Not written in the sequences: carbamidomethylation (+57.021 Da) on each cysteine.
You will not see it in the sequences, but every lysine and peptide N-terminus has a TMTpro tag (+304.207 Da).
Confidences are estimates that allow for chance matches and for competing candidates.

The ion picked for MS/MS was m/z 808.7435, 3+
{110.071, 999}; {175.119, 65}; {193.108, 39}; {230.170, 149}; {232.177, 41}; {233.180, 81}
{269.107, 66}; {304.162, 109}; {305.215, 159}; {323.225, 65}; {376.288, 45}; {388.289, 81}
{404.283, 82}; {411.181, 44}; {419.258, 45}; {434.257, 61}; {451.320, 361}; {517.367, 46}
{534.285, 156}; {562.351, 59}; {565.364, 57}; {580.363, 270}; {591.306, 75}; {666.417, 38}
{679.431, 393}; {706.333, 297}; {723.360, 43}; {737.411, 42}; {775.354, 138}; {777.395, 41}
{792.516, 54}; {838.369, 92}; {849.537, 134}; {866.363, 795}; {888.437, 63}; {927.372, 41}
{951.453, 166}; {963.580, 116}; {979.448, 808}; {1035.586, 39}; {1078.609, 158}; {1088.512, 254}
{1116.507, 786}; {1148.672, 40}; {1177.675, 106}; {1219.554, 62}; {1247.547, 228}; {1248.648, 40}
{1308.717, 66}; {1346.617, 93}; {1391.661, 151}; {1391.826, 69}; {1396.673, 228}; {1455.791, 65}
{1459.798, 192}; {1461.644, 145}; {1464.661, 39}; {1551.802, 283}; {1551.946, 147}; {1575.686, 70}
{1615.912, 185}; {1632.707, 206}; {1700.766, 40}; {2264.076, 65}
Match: NDGN(+0.98)CIHMVDNGIVEK
Confidence: 99%
Modifications: deamidation on N4
Precursor mass error: +0.7 ppm
Intensity explained: 71%
Bonds covered: 15 of 15
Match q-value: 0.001
Protein's organism: Rattus norvegicus
Observed mass: 2423.209 Da
Order taken from the database: none
Matched peaks:
  451.32 y1+
  580.36 y2+
  679.43 y3+
  792.52 y4+
  849.54 y5+
  963.58 y6+
  1078.61 y7+
  1177.68 y8+
  1308.72 y9+
  419.26 b1+
  534.29 b2+
  591.31 b3+
  706.33 b4+
  866.36 b5+
  979.45 b6+
  1116.51 b7+
  1247.55 b8+
  1346.62 b9+
  1461.64 b10+
  1575.69 b11+
  1632.71 b12+
  562.35 y2-H2O+
  838.37 a5+
  951.45 a6+
  1088.51 a7+
  1219.55 a8+
  269.11 internal HM
  411.18 internal CIH
  110.07 Imm-H
  305.22 tag ion

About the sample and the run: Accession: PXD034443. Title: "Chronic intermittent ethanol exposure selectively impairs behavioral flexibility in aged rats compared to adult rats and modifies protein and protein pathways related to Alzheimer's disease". The sample material stems from Rattus norvegicus. Sample details: material: hippocampus; time: young adult (8 weeks old at start); tmt mix: ethanol gavage and water gavage rats; fraction: 14. Proteolytic enzyme: trypsin. The instrument was Q Exactive HF.